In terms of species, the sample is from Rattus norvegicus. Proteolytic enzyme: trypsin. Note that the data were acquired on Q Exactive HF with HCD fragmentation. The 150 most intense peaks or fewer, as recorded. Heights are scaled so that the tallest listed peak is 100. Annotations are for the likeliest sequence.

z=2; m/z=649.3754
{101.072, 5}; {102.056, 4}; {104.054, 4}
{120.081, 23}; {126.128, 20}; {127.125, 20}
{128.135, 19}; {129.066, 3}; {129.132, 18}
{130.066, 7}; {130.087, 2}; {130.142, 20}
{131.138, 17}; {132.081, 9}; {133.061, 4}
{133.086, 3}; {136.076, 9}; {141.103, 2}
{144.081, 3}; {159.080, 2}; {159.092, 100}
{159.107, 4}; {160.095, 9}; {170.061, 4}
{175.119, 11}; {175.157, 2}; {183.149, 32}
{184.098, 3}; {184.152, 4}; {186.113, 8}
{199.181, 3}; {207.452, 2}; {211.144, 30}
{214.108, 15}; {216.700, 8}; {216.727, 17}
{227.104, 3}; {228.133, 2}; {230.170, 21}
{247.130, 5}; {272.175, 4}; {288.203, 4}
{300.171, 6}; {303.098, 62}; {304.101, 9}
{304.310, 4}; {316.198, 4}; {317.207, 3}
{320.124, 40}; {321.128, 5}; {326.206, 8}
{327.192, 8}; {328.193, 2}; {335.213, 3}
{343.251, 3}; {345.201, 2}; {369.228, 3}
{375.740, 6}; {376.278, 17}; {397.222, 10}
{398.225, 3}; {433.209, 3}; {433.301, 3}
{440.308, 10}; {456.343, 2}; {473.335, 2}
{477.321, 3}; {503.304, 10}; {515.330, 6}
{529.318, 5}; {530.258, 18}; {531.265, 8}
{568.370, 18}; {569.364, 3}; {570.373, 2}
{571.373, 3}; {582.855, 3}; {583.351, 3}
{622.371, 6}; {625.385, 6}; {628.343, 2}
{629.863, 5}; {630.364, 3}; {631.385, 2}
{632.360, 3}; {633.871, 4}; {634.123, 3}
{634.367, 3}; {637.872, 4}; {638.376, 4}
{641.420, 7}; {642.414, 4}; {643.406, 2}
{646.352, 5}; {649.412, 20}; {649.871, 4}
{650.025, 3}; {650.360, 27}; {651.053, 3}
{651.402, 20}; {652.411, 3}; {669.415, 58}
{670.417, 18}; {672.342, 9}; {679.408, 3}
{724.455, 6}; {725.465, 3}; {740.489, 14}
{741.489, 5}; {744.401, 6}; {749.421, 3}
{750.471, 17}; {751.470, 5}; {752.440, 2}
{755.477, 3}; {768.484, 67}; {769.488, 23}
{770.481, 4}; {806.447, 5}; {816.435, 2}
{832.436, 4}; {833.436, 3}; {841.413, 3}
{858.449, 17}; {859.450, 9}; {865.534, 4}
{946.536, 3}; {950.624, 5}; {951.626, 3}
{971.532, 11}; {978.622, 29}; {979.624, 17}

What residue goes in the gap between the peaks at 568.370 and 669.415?
Observed 101.045, residue mass 101.048, matched to threonine (T).

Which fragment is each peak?
- 101.072: immonium Q
- 126.128: tag reporter
- 127.125: tag reporter
- 128.135: tag reporter
- 129.132: tag reporter
- 130.142: tag reporter
- 131.138: tag reporter
- 159.092: immonium W
- 160.095: immonium W iso1
- 183.149: int PL-CO
- 184.152: int PL-CO iso1
- 211.144: int PL
- 230.170: whole tag
- 272.175: int LW-CO
- 300.171: int LW
- 320.124: y2
- 321.128: y2 iso1
- 397.222: int PLW
- 398.225: int PLW iso1
- 433.209: y3
- 440.308: b2
- 530.258: y4
- 531.265: y4 iso1
- 568.370: b3
- 641.420: a4
- 651.402: b4-H2O
- 652.411: b4-H2O iso1
- 669.415: b4
- 670.417: b4 iso1
- 740.489: a5
- 741.489: a5 iso1
- 750.471: b5-H2O
- 751.470: b5-H2O iso1
- 768.484: b5
- 769.488: b5 iso1
- 841.413: y7-NH3
- 858.449: y7
- 859.450: y7 iso1
- 865.534: b6
- 950.624: a7
- 951.626: a7 iso1
- 971.532: y8
- 978.622: b7
- 979.624: b7 iso1

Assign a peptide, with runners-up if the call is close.
#1 (tmt)-PLQTVPLWD: 99%

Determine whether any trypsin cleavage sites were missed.
Zero.

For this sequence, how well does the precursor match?
Computed m/z 649.3713, giving +6.3 ppm error.